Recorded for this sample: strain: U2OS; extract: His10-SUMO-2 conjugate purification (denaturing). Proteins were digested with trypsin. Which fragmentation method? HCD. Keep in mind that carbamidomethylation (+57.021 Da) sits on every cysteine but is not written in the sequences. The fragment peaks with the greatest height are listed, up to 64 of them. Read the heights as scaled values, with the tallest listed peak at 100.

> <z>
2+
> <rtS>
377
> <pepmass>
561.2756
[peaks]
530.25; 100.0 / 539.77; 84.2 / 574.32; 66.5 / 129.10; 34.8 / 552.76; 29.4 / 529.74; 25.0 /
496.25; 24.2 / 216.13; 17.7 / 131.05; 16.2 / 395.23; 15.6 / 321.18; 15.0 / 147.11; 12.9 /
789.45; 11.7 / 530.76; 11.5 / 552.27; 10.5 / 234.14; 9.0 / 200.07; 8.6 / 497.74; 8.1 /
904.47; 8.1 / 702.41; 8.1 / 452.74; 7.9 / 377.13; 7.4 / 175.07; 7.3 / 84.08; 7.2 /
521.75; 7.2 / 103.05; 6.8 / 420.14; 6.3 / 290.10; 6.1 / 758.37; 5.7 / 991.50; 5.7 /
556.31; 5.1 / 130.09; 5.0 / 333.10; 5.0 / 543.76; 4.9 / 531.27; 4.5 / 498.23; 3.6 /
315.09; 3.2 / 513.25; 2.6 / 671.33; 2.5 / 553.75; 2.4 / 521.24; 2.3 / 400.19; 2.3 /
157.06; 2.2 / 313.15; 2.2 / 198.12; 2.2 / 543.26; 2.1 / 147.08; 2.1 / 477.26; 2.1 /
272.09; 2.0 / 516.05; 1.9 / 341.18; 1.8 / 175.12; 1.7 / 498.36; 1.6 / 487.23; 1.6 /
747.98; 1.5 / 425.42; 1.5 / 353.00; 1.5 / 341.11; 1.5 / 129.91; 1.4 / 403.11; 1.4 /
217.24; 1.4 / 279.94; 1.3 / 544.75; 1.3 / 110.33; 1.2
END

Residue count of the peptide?
11 amino acid residues.

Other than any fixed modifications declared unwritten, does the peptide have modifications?
Yes, namely carbamylation on the N-terminus.

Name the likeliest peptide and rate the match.
[Carbamyl]-SSDSKPGVSSK [secure, 99%]

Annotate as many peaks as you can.
y6: 574.32
y1-18: 129.10
precursor-17^2: 552.76
y10^2: 496.25
y2-18: 216.13
b1: 131.05
y8^2: 395.23
y3: 321.18
y1: 147.11
y8: 789.45
precursor-18^2: 552.27
y2: 234.14
b2-18: 200.07
y9: 904.47
y7: 702.41
y9^2: 452.74
internal SS: 175.07
Imm-K-17: 84.08
a1: 103.05
b4: 420.14
internal SDS: 290.10
y10: 991.50
y6-18: 556.31
y1-17: 130.09
b3: 333.10
b3-18: 315.09
internal SS-18: 157.06
internal SS-28: 147.08
y5: 477.26
internal SDS-18: 272.09
internal PGVS: 341.18

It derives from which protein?
FMR1-interacting protein NUFIP2 (NUFIP2, Q7Z417), residues 303 to 313.

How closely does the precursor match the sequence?
The calculated m/z is 561.2753, so the error is +0.5 ppm.

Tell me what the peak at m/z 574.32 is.
The ion y6 gives the peak at m/z 574.32; it corresponds to the last 6 residues (PGVSSK), charge 1+.

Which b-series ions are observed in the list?
b1, b3 and b4.